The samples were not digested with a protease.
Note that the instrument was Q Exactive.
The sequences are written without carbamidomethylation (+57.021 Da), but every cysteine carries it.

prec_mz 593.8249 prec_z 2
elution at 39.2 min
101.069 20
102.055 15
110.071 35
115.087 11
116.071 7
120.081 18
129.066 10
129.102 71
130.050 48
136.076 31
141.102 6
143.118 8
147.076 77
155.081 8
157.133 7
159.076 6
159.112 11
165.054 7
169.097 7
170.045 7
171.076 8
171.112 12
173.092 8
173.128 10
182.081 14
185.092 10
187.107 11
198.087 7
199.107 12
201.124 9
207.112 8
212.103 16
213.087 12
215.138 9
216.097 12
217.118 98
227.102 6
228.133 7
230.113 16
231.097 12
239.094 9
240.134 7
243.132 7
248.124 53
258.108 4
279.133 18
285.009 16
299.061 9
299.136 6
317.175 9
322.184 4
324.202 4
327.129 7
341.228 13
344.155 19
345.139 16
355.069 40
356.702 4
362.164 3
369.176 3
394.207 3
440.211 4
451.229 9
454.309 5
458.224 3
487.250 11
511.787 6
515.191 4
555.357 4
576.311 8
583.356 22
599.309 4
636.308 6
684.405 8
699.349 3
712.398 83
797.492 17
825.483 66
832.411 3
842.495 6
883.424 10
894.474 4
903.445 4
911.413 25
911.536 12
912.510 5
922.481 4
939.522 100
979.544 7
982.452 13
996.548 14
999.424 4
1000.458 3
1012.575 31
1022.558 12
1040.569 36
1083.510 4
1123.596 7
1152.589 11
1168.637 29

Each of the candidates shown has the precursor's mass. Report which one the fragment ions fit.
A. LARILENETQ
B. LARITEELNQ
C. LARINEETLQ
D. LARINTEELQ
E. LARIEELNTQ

E

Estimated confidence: firm
Assignments: 147.076 is y1 | 248.124 is y2 | 362.164 is y3 | 341.228 is b3 | 454.309 is b4 | 583.356 is b5 | 712.398 is b6 | 356.702 is b6++ | 825.483 is b7 | 939.522 is b8 | 1040.569 is b9 | 129.066 is y1-H2O | 130.050 is y1-NH3 | 230.113 is y2-H2O | 231.097 is y2-NH3 | 344.155 is y3-H2O | 345.139 is y3-NH3 | 458.224 is y4-NH3 | 324.202 is b3-NH3 | 1022.558 is b9-H2O | 511.787 is b9-H2O++ | 157.133 is a2 | 555.357 is a5 | 684.405 is a6 | 797.492 is a7 | 1012.575 is a9 | 102.055 is immonium E